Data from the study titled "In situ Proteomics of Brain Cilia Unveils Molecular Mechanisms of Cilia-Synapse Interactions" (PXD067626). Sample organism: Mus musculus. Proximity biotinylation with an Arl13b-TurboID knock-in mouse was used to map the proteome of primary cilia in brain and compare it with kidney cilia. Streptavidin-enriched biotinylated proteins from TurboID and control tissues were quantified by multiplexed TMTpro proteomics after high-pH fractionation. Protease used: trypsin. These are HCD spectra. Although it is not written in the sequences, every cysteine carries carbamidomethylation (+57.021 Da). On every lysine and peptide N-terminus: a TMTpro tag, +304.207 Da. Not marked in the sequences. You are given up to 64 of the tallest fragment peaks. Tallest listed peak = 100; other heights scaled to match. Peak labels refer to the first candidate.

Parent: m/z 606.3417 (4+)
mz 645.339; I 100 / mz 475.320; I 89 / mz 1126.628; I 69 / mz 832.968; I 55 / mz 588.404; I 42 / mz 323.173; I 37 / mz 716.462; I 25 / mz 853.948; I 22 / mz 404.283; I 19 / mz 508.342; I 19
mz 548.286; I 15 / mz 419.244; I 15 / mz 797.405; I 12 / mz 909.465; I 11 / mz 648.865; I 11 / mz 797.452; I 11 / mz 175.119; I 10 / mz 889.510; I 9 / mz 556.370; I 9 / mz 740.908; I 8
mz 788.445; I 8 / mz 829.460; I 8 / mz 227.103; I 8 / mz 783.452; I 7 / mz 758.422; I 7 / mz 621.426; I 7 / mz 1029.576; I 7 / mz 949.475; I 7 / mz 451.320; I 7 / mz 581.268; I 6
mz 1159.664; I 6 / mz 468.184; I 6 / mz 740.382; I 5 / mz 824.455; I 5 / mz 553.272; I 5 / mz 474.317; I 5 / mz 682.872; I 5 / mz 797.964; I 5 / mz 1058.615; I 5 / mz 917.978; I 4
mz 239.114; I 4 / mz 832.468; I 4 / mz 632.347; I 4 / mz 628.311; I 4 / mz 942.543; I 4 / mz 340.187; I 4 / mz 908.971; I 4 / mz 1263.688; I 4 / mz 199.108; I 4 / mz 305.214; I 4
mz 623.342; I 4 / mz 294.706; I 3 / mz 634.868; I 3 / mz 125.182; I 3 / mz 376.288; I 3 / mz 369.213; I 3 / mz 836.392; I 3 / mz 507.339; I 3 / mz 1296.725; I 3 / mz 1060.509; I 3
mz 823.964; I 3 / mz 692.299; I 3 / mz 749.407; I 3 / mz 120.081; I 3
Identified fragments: y1 = 175.119, y3 = 419.244, y4 = 548.286, y5 = 645.339, y5++ = 323.173, y6 = 758.422, y7 = 829.460, y8 = 942.543, y9 = 1029.576, y10 = 1126.628, y11 = 1263.688, y11++ = 632.347, y12++ = 682.872, y13++ = 740.382, y14++ = 797.405, y15++ = 853.948, y16++ = 917.978, b1 = 404.283, b2 = 475.320, b3 = 588.404, b4 = 716.462, b7 = 1058.615, b8 = 1159.664, b9 = 1296.725, b9++ = 648.865, b11++ = 740.908, b12++ = 797.452, b13++ = 832.968, b14++ = 889.510, y5-NH3 = 628.311, y11-H2O++ = 623.342, y16-H2O++ = 908.971, y16-NH3++ = 909.465, b12-H2O++ = 788.445, b13-H2O++ = 823.964, b13-NH3++ = 824.455, a1 = 376.288, internal PE-CO = 199.108, internal PE = 227.103, internal TH = 239.114, internal IPE = 340.187, internal PSLA = 369.213, internal NDTH = 468.184, cleaved tag = 305.214
Best candidate: VAIQLNDTHPSLAIPELMR, 99%
Modified residues: only the fixed ones | Chemical formula: C101[13C]7H181N27[15N]2O31S | Mass error: +0.1 ppm | Backbone bonds with an ion: 17 of 18 | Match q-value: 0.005 | Neutral mass: 2421.338 Da | Stretches of unproven order: L17-M18